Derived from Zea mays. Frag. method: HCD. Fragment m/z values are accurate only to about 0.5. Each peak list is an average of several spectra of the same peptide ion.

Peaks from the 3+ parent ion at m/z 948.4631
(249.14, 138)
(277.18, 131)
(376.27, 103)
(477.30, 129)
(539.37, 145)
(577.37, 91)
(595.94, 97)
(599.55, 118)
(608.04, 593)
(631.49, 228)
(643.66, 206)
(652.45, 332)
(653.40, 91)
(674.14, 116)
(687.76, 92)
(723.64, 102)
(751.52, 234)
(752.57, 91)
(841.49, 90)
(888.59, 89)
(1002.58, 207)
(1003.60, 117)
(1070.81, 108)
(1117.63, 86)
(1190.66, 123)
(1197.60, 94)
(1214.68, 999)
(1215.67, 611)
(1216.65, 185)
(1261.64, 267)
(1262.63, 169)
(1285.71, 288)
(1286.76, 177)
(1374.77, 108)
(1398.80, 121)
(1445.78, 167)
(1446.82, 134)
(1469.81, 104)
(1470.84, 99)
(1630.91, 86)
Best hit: FEEAVQHFSDAIALAPDNHVLYSNR [firm, 99%]
Formula: C127H187N35O40; Monoisotopic mass: 2842.3675 Da; Explained intensity: 92%; Backbone bonds with an ion: 17 of 24; Residues the ladder does not order: F1-E2, E3-A4, V5-Q6, F8-D10, S23-R25
Annotation: 249.14 (a2); 277.18 (b2); 376.27 (y3); 477.30 (b4); 539.37 (y4); 595.94 (b10^2+); 608.04 (y10^2+); 631.49 (b11^2+); 643.66 (y11^2+); 652.45 (y5); 653.40 (y5 M+1); 687.76 (b12^2+); 723.64 (b13^2+); 751.52 (y6); 752.57 (y6 M+1); 841.49 (b7); 888.59 (y7); 1002.58 (y8); 1003.60 (y8 M+1); 1070.81 (y19^2+); 1117.63 (y9); 1190.66 (b10); 1197.60 (y10-NH3); 1214.68 (y10); 1215.67 (y10 M+1); 1261.64 (b11); 1262.63 (b11 M+1); 1285.71 (y11); 1286.76 (y11 M+1); 1374.77 (b12); 1398.80 (y12); 1445.78 (b13); 1446.82 (b13 M+1); 1469.81 (y13); 1470.84 (y13 M+1)